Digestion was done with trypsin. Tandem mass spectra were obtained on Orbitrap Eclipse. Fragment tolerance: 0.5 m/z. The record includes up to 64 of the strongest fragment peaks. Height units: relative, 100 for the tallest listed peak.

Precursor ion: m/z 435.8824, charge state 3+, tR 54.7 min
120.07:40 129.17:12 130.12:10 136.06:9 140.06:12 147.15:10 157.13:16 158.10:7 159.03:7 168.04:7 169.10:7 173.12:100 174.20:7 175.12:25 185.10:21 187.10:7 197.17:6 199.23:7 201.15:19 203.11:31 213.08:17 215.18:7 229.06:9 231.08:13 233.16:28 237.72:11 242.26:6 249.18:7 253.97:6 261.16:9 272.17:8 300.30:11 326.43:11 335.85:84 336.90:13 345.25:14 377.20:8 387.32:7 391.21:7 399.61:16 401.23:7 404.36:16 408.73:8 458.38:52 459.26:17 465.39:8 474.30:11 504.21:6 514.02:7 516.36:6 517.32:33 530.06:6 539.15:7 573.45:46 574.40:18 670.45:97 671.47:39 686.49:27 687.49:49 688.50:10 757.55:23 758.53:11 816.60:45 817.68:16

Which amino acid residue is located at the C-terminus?
Lysine, symbol K.

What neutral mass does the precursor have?
1304.625 Da, which is the difference m/z − 1.00728 multiplied by 3.

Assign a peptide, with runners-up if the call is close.
NNFLEDVPTEK
Probability correct: 99%

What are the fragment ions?
y1 at 147.15; y3 at 377.20; y4 at 474.30; y4++ at 237.72; y5 at 573.45; b2 at 229.06; b8++ at 465.39; y1-H2O at 129.17; a2 at 201.15; imm(F) at 120.07; y5 isotope at 574.40

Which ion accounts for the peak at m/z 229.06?
For m/z 229.06, the assignment is b2: the first 2 residues (NN), charge 1+.

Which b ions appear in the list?
b2 and b8.